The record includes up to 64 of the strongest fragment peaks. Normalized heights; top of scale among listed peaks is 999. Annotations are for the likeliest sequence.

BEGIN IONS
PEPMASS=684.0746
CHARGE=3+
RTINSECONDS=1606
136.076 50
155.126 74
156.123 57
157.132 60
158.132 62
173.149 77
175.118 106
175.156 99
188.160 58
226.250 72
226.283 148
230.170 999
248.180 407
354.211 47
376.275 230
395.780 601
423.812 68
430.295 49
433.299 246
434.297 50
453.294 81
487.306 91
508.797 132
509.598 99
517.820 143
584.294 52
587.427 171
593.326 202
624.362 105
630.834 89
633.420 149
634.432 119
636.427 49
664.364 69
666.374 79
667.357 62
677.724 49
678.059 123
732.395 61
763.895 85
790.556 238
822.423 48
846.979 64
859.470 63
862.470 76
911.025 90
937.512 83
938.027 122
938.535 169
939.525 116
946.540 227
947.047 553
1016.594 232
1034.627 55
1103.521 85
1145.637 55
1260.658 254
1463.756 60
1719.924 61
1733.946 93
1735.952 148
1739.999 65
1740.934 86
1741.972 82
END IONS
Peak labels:
230.170,tag ion
376.275,y1+
395.780,y3++
453.294,y4++
508.797,b4++
517.820,y5++
587.427,b1+
630.834,b6++
732.395,y8++
790.556,y3+
1016.594,b4+
1034.627,y5+
1145.637,b5+
1260.658,b6+
Top hit: (tmt)-K(tmt)WQDEDGK(tmt)K(tmt) [very high, 98%]
Modifications: a TMT 6/10/11-plex tag on the N-terminus, a TMT 6/10/11-plex tag on K1, a TMT 6/10/11-plex tag on K8 and a TMT 6/10/11-plex tag on K9; Calculated mass: 2049.2030 Da; Error: -0.5 ppm; Matched intensity: 38%; Cleavages seen: 5 of 8; Organism: Homo sapiens; Precursor neutral mass: 2049.202 Da

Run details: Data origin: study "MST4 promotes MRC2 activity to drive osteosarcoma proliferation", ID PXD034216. The sample derives from Homo sapiens. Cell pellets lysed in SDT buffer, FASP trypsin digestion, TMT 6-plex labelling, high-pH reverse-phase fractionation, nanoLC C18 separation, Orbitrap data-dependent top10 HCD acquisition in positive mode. Recorded for this sample: strain: SaOS-2; material: osteosarcoma cells; tmt mix: MST4 overexpression and empty vector control, three replicates each. Digestion of the proteins employed trypsin. The mass spectrometer used was Orbitrap Fusion, with HCD as the fragmentation method.